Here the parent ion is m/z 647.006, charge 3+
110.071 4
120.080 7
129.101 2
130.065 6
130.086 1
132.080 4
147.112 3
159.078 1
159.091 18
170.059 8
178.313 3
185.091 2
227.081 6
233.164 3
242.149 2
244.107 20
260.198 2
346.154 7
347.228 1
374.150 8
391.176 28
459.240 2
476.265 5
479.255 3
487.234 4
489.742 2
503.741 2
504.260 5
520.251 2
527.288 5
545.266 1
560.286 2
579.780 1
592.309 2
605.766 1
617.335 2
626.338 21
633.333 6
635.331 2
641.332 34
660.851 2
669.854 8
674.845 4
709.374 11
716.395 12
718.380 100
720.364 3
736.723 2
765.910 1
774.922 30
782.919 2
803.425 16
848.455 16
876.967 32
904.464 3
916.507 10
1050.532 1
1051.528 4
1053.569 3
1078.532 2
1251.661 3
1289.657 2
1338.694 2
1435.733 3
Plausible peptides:
* WGFLPSPTHLSPSNASIK [0.99]
Modified residues: none | Formula: C90H135N23O25 | Matched intensity: 81% | Bond coverage: 13 of 17 | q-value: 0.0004 | Precursor neutral mass: 1937.996 Da | Order not fixed by the main ion series: P7-T8, P12-A15
Annotation: y1 147.11 | y2 260.20 | y3 347.23 | y7 716.40 | y8 803.43 | y9 916.51 | y10 1053.57 | y10^2 527.29 | y12 1251.66 | y12^2 626.34 | y13 1338.69 | y13^2 669.85 | y14^2 718.38 | y15^2 774.92 | y16^2 848.46 | y17^2 876.97 | b2 244.11 | b3 391.18 | b4 504.26 | y1-18 129.10 | y1-17 130.09 | y12-18^2 617.34 | y14-18^2 709.37 | y15-18^2 765.91 | a4 476.27 | parent-17^3 641.33 | internal AS 159.08 | internal PS 185.09 | internal PSPTH 520.25 | internal PSPTHL 633.33 | Imm-H 110.07 | Imm-F 120.08 | Imm-W 159.09

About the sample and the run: The study's record names Yarrowia lipolytica and Rhodotorula toruloides. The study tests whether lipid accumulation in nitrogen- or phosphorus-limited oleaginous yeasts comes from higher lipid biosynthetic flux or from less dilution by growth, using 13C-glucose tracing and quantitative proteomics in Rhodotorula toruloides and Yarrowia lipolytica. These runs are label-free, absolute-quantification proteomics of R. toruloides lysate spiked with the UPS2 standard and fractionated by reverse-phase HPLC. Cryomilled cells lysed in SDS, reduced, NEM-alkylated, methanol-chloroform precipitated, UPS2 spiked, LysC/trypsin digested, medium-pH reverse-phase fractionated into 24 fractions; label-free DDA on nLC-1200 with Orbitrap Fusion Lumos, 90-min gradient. Sample conditions: strain: IFO0880; material: cells; method: label-free data-dependent acquisition, Orbitrap Fusion Lumos. Proteolysis was carried out with trypsin. The technique used to fragment the peptides was HCD.